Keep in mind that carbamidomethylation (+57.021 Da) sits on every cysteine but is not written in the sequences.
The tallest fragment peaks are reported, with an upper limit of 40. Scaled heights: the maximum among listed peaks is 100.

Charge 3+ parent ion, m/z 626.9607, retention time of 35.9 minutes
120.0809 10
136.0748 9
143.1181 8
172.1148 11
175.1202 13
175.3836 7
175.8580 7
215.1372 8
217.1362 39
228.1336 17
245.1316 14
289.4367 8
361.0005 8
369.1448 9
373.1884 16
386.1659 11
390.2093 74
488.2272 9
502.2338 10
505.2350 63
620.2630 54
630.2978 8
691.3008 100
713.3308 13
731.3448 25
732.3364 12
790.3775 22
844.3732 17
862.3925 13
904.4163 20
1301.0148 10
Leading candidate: MIQEQTMLNVADN[Deamidated]SGAR
Confidence: 0.99
Elemental formula: C75H127N23O29S2
Error: -0.5 ppm
Bonds covered: 13 of 16
Protein: Large ribosomal subunit protein uL14 (rplN, P0ADY5)
Protein positions: 1-17
Species: Escherichia coli
Observed mass: 1877.860 Da
Residues whose order the peaks leave open: M1-I2, S14-A16
Annotated peaks: y7 (691.3008), y4 (390.2093), y5 (505.2350), y6 (620.2630), a2 (217.1362), b6 (731.3448), y8 (790.3775), y9 (904.4163), LN internal (228.1336), b7-H2O (844.3732), b3 (373.1884), b2 (245.1316), b7 (862.3925), y1 (175.1202), b6-H2O (713.3308), QEQ internal (386.1659), b4 (502.2338), b5 (630.2978)

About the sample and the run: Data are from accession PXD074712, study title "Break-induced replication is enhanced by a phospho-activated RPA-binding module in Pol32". The study covers Escherichia coli and Saccharomyces cerevisiae. Conditions of this sample: material: recombinant Trx-Pol32 RBM (aa 248-264) fusion protein expressed in E. coli; treatment: in vitro kinase reaction with TAP-tagged Cdc7. Proteins were cut into peptides with trypsin. Instrument used: Orbitrap Exploris 480. Fragmentation used: HCD.